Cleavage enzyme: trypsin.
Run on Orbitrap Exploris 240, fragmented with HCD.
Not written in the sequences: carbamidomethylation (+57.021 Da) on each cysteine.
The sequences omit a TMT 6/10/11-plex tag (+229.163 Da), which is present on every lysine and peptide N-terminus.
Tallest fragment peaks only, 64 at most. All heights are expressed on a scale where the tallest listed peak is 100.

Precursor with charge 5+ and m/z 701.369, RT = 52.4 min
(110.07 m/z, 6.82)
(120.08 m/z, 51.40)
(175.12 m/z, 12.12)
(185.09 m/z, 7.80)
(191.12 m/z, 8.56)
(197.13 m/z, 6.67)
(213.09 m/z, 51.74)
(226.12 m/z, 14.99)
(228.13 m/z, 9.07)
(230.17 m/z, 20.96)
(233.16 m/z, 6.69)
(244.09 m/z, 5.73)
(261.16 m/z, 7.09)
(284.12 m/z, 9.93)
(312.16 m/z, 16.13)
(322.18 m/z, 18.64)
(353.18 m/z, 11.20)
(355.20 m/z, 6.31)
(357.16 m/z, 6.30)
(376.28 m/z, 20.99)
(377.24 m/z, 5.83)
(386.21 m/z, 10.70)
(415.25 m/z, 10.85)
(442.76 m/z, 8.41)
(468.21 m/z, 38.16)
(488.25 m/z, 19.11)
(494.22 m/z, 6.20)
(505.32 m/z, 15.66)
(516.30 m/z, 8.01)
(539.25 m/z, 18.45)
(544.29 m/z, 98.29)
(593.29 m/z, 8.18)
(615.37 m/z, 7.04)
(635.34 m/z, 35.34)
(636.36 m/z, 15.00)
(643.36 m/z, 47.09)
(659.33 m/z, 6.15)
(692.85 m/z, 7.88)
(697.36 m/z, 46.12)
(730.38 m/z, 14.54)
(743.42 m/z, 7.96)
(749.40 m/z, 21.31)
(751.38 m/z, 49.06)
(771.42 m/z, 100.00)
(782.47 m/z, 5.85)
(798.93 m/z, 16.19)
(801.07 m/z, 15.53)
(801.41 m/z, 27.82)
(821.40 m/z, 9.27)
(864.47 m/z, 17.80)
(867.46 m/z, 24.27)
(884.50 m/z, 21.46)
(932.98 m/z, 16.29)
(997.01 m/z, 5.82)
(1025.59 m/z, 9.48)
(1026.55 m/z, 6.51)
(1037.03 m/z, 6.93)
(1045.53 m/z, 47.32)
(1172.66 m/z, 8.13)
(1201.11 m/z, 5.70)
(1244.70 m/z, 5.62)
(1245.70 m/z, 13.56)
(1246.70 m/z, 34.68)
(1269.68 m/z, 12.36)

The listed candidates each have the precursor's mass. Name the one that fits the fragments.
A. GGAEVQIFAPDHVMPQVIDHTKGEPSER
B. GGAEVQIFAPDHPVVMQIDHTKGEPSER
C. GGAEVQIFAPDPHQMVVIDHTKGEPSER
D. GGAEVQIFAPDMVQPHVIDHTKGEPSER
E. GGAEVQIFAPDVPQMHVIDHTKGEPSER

Answer: E

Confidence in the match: 99%
Interpreted peaks:
mz,ion
110.07,imm. H
120.08,imm. F
175.12,y1
185.09,internal PS
197.13,internal VP
213.09,internal PD
226.12,internal PQ
228.13,internal VQ
230.17,intact tag
233.16,internal IF-CO
261.16,internal IF
284.12,internal APD
312.16,internal PDV
357.16,internal PQM
415.25,b3
488.25,y4
494.22,internal PQMH
516.30,a4
544.29,b4
593.29,internal PQMHV
615.37,a5
635.34,y9++
643.36,b5
692.85,y10++
697.36,y16+++
730.38,y17+++
743.42,a6
749.40,y11++
771.42,b6
798.93,y12++
801.07,y19+++
801.41,y19+++ isotope
867.46,y13++
884.50,b7
932.98,y14++
997.01,y15++
1037.03,y16-NH3++
1045.53,y16++
1201.11,y19++
1269.68,y9